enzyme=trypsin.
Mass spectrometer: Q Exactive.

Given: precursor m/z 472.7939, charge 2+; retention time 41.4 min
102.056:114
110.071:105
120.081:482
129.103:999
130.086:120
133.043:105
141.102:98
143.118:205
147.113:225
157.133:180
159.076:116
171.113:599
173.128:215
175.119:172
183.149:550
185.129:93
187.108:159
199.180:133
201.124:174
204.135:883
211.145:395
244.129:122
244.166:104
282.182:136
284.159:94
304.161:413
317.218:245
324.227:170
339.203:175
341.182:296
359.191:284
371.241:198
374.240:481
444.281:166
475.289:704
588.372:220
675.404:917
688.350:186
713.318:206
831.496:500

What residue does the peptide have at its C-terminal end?
K, that is, lysine.

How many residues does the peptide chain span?
Its length is 10 residues.

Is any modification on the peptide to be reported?
The answer is no.

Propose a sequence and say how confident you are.
LGVSITGIGK, probability 99%

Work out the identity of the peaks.
y1	147.113
y2	204.135
y3	317.218
y4	374.240
y5	475.289
y6	588.372
y7	675.404
y9	831.496
b2	171.113
y1-H2O	129.103
y1-NH3	130.086
y2-NH3	187.108
b4-H2O	339.203
a2	143.118
int. TG	159.076
int. SI-CO	173.128
int. SI	201.124
int. GVS	244.129
int. SITG	359.191

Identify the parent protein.
OmpA protein (TPE_0484, S5ZSC2, Treponema pedis), residues 181 to 190.

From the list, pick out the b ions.
b2.

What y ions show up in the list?
y1, y2, y3, y4, y5, y6, y7 and y9.

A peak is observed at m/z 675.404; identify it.
Ion: y7. m/z: 675.404. Corresponds to the last 7 residues (SITGIGK), charge 1+.